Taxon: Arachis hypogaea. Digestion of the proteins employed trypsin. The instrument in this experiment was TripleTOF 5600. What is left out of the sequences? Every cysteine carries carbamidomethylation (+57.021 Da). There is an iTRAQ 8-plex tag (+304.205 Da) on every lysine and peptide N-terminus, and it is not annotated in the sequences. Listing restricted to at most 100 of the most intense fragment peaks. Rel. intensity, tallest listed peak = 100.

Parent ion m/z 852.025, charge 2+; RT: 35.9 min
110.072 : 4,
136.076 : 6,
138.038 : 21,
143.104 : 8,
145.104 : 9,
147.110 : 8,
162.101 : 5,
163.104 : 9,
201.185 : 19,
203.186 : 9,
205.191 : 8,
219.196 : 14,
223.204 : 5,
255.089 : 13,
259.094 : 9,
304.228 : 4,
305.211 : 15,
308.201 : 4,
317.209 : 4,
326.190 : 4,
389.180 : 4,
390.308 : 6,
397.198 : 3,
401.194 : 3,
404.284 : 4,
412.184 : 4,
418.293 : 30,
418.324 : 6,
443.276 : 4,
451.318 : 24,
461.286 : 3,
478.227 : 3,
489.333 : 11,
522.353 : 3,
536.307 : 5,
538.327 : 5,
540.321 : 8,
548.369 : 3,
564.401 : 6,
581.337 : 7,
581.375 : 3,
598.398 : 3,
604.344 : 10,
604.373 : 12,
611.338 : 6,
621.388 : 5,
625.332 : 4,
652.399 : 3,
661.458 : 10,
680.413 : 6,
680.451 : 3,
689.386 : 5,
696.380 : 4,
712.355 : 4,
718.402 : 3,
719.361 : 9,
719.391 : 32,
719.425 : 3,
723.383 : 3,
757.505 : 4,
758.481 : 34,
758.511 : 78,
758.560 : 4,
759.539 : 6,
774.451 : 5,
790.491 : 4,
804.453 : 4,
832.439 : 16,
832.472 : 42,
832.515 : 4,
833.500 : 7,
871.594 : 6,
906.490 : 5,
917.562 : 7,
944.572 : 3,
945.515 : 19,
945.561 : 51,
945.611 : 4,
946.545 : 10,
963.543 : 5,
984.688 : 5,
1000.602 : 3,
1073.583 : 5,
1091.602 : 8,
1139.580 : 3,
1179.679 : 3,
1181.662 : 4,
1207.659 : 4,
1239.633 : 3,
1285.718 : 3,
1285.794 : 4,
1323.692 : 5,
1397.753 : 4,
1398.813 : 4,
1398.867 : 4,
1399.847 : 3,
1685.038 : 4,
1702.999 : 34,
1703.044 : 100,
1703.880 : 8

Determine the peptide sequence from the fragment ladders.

The neutral mass is 1702.035 Da for the 2+ precursor at m/z 852.025.

y series | from C-terminus | start H2O + H+ (19.018):
y1 451.318: +432.300 = K(+304.21)
y2 564.401: +113.083 = L/I
y3 661.458: +97.057 = P
y4 758.511: +97.053 = P
y5 871.594: +113.083 = L/I
y6 984.688: +113.094 = L/I
Going from the last y ion to the whole peptide (MH+): 718.35 = a gap that this step does not resolve

Start at 1.007 (a proton) and follow the b series from the N-terminus:
b1 418.293: +417.286 = L/I with the terminal +304.21
b2 489.333: +71.040 = A
b4 719.391: +230.058 = tentatively D + D
b5 832.472: +113.081 = L/I
b6 945.561: +113.089 = L/I

These singly charged ions give only part of the sequence: LA<230.058>LLPPLK. L is written for L/I.

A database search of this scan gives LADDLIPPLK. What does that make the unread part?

230.058: DD, 230.054 by calculation
Calculated mass 1702.049 Da; observed 1702.035 Da.

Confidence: 0.99
Peak annotations:
305.211 whole tag
390.308 a1
418.293 b1
451.318 y1
489.333 b2
564.401 y2
661.458 y3
719.391 b4
758.511 y4
832.472 b5
871.594 y5
917.562 a6
945.561 b6
984.688 y6